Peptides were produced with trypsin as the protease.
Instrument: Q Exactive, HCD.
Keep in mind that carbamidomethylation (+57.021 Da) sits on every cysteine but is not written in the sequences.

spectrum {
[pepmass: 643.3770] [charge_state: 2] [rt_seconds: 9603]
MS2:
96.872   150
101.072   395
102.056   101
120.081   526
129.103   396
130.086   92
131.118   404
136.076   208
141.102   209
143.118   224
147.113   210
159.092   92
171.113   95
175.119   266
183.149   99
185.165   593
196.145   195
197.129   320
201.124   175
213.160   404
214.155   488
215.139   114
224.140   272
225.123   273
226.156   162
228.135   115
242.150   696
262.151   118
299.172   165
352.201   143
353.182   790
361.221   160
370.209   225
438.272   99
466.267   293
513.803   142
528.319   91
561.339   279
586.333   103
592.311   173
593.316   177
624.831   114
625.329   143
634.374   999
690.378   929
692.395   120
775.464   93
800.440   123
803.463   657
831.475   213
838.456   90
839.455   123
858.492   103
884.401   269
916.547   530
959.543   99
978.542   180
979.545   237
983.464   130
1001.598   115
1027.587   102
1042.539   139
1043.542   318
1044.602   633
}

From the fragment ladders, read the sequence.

The precursor's neutral mass is 1284.739 Da, given m/z 643.3770 and charge 2+.

y series, C-terminal residue first, counted from water plus a proton (19.018):
y1 175.119: +156.101 = R
y2 262.151: +87.032 = S
y3 361.221: +99.070 = V
y5 561.339: +200.118 = a gap that fits L/I + S, or T + V (order open)
y6 690.378: +129.039 = E
y7 803.463: +113.085 = L/I
y8 916.547: +113.084 = L/I
y9 1044.602: +128.055 = Q
Mass difference, last y ion to MH+: 241.14 = a gap that fits L/I + Q (order open)

b-ion ladder, read starting at the N-terminus, from a single proton (1.007):
b2 242.150: +241.143 = a gap that fits L/I + Q (order open)
b3 370.209: +128.059 = Q

From these steps alone: [gap 241.143]QLLE[gap 200.118]VSR. L = Leu or Ile.

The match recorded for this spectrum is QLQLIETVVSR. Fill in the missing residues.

QL accounts for the 241.143 gap (calc. 241.143).
TV accounts for the 200.118 gap (calc. 200.116).
Peptide mass: 1284.740 Da (calculated).

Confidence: 0.99
Assignments:
175.119 y1 +R
262.151 y2 +S
361.221 y3 +V
561.339 y5 +TV
690.378 y6 +E
803.463 y7 +I
916.547 y8 +L
1044.602 y9 +Q
242.150 b2 +QL
370.209 b3 +Q
1027.587 y9-NH3
513.803 y9-H2O++
224.140 b2-H2O
225.123 b2-NH3
352.201 b3-H2O
353.182 b3-NH3
466.267 b4-NH3
101.072 a1
214.155 a2
634.374 precursor-H2O++
201.124 internal TV
102.056 E immonium